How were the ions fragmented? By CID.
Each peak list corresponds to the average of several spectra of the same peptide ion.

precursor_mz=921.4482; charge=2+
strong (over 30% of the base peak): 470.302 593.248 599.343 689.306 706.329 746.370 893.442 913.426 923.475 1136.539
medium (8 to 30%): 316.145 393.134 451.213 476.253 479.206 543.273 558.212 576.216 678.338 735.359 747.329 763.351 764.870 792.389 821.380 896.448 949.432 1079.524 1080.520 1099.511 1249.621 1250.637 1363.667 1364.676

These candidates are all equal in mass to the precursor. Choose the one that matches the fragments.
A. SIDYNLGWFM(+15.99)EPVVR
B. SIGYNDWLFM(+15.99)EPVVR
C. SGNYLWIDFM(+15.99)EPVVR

The answer is A, SIDYNLGWFM(+15.99)EPVVR. Match counts for b and y ions: 15 for A, 6 for B and 6 for C.

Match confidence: 99%
Identified fragments: y4 470.302; y5 599.343; y6 746.370; y7 893.442; y8 1079.524; y9 1136.539; y10 1249.621; y11 1363.667; y13(2+) 821.380; b3 316.145; b4 479.206; b5 593.248; b6 706.329; b7 763.351; b8 949.432; b5-17 576.216; b6-17 689.306; a4 451.213; a6 678.338; a7 735.359; internal DYN 393.134; y8 isotope 1080.520; y10 isotope 1250.637; y11 isotope 1364.676